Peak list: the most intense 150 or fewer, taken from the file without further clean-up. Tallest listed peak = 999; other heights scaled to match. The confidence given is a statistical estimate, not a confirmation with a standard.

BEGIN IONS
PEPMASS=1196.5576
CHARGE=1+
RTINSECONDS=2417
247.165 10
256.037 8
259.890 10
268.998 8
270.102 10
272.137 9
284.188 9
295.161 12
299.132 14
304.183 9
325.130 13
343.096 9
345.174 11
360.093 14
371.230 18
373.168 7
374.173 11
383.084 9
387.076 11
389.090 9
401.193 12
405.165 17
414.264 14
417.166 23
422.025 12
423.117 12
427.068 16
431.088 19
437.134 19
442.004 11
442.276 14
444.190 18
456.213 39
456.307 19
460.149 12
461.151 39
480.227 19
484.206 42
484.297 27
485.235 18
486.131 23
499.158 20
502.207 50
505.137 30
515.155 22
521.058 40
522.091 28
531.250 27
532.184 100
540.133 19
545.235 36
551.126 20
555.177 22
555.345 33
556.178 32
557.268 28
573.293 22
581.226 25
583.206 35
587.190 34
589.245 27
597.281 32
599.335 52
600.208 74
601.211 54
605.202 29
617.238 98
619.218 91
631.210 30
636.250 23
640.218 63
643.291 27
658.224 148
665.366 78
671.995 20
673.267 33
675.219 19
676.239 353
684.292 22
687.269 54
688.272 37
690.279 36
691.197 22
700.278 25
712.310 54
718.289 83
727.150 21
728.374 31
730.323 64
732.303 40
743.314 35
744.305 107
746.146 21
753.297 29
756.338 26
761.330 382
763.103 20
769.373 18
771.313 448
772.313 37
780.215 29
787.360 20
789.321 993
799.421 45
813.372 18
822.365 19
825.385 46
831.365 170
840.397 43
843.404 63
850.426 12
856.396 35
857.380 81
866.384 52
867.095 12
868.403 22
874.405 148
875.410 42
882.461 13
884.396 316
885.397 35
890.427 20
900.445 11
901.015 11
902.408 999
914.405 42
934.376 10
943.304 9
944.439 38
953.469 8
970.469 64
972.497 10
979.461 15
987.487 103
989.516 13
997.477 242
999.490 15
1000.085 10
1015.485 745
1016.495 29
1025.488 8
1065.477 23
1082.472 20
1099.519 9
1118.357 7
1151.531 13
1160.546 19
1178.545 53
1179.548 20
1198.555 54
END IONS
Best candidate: ATDEDSGILLY
Probability: 99%
Theoretical neutral mass: 1195.5608 Da; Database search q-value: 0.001; Taxon: Homo sapiens; Order not fixed by the main ion series: A1-E4
Ions assigned: y2 295.16, int(SGIL) 371.23, int(DSGI) 373.17, b4 417.17, int(TDED) 461.15, b5 532.18, b6 619.22, b7-H2O 658.22, b7 676.24, a8 761.33, b8-H2O 771.31, b8-H2O+i 772.31, b8 789.32, a9 874.41, a9+i 875.41, b9-H2O 884.40, b9-H2O+i 885.40, b9 902.41, a10 987.49, b10-H2O 997.48, b10 1015.49, b10+i 1016.50, precursor-H2O 1178.55, precursor-H2O+i 1179.55

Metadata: The analysed material came from Homo sapiens. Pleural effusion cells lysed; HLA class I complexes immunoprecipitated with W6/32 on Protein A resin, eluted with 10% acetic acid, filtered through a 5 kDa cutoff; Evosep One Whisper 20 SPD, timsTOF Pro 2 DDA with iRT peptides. Recorded for this sample: material: pleural effusion cells; clinical group: epithelioid malignant pleural mesothelioma; extract: HLA class I peptides (W6/32 immunoprecipitation). The workflow contained no protease digestion step. Source instrument: Bruker Daltonics timsTOF series.